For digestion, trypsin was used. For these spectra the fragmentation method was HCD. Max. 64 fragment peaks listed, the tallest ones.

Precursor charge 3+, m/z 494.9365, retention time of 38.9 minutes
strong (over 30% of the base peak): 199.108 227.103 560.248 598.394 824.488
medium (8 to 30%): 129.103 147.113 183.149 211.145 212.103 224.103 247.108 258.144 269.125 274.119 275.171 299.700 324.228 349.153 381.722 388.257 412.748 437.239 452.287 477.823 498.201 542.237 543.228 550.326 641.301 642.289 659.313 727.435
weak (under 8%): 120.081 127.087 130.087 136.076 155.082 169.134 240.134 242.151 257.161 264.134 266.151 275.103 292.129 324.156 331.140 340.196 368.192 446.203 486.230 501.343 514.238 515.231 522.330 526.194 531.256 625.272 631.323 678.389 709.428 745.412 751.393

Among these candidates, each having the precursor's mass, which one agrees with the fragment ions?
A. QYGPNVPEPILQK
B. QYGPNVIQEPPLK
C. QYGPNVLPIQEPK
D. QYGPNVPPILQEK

Candidate A, QYGPNVPEPILQK.

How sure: near certain
Ion assignments: y5 = 598.394, y7 = 824.488, b5 = 560.248, internal-PE = 227.103, internal-PE-28 = 199.108, b5-18 = 542.237, internal-GPN = 269.125, internal-PN = 212.103, y3 = 388.257, b6-17 = 642.289, b5-17 = 543.228, y7^2 = 412.748, internal-PI = 211.145, internal-PI-28 = 183.149, internal-PIL = 324.228, internal-PILQ = 452.287, internal-PEPI = 437.239, y1-18 = 129.103, y5^2 = 299.700, b3 = 349.153, y2 = 275.171, y2-17 = 258.144, internal-PEPIL = 550.326, b6 = 659.313, y1 = 147.113, b6-18 = 641.301, b2-18 = 274.119, y6 = 727.435, y6-18 = 709.428, internal-LQ = 242.151, y2-18 = 257.161, y4 = 501.343, internal-PEP = 324.156, immonium Y = 136.076, internal-GPNV = 368.192, b2 = 292.129, b2-17 = 275.103, y1-17 = 130.087, a2 = 264.134, internal-GP-28 = 127.087, b4 = 446.203, a6 = 631.323, internal-GP = 155.082, b3-18 = 331.140